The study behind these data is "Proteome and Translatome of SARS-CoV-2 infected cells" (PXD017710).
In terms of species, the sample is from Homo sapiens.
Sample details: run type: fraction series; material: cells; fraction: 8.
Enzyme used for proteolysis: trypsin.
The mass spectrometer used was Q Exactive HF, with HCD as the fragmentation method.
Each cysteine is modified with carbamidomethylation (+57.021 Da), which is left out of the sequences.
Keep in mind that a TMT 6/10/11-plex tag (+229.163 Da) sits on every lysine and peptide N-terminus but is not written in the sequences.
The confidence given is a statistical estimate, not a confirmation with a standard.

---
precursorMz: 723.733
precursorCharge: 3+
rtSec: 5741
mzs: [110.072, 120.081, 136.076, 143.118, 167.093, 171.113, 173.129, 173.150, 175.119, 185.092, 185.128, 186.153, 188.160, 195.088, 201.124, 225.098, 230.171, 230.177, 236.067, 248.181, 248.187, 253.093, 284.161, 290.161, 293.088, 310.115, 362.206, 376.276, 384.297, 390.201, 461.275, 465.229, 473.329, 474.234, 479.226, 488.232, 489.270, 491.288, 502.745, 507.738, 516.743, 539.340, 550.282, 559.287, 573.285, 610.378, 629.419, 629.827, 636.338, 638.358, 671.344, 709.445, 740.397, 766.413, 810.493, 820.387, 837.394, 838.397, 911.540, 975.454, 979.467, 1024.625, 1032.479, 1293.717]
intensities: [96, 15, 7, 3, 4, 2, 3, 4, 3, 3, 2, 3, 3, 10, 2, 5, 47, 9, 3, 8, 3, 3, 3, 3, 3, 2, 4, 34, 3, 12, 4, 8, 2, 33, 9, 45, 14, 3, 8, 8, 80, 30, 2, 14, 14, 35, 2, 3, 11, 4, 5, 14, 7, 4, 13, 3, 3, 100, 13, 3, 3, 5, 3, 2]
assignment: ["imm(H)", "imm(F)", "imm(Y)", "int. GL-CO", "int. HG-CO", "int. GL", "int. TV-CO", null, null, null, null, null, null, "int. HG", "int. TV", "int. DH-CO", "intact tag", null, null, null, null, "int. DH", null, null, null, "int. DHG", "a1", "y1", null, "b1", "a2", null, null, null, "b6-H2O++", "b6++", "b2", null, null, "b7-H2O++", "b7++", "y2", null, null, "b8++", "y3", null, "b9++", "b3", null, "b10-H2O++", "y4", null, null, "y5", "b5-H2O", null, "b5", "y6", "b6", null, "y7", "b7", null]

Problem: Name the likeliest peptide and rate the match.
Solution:
  CVFSDHGLLTTVAYK - 99%

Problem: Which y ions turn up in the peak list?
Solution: y1, y2, y3, y4, y5, y6 and y7.

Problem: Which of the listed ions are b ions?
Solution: b1, b2, b3, b5, b6, b7, b8 and b9.

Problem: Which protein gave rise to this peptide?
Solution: Glycerol kinase 3 (GK3, Q14409), residues 293 to 307 (not unique: other genes encoding it, 1).